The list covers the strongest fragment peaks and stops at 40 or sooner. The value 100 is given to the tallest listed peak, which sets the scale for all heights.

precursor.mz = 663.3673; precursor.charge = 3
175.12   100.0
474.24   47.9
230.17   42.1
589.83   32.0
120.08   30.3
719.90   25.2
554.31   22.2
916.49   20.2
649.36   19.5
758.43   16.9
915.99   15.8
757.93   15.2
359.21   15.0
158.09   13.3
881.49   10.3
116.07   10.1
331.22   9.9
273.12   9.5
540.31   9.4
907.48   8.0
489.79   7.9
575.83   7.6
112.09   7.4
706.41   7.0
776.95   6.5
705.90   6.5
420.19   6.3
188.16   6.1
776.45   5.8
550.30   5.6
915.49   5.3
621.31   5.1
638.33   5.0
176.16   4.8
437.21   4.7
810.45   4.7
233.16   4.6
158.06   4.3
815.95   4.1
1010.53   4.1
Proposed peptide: (tmt)-EDFK(tmt)EAFLLFDR, very strong
Modified residues: a TMT 6/10/11-plex tag on the N-terminus and a TMT 6/10/11-plex tag on K4
Mass error: -1.0 ppm
Explained intensity: 76%
Backbone bonds with an ion: 9 of 11
Measured neutral mass: 1987.080 Da
Cleavage: one end was not made by the enzyme
Stretches of unproven order: F7-L8, F10-D11
Matched peaks: R-17 immonium at 112.09, F immonium at 120.08, y(1)-17 at 158.09, y(1) at 175.12, tag ion at 230.17, y(2)-17 at 273.12, a(1) at 331.22, b(1) at 359.21, y(3)-17 at 420.19, y(3) at 437.21, b(2) at 474.24, b(4)^2 at 489.79, y(4) at 550.30, b(5)^2 at 554.31, b(6)^2 at 589.83, b(3) at 621.31, b(8)^2 at 719.90, y(10)^2 at 757.93, y(10)^2 M+1 at 758.43, b(9)^2 at 776.45, b(9)^2 M+1 at 776.95, y(6) at 810.45, y(7) at 881.49, y(8) at 1010.53

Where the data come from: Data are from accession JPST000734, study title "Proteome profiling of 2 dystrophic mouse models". The sample under study is from Mus musculus. Cleaved with trypsin. Fragment spectra were generated by HCD and measured on Q Exactive.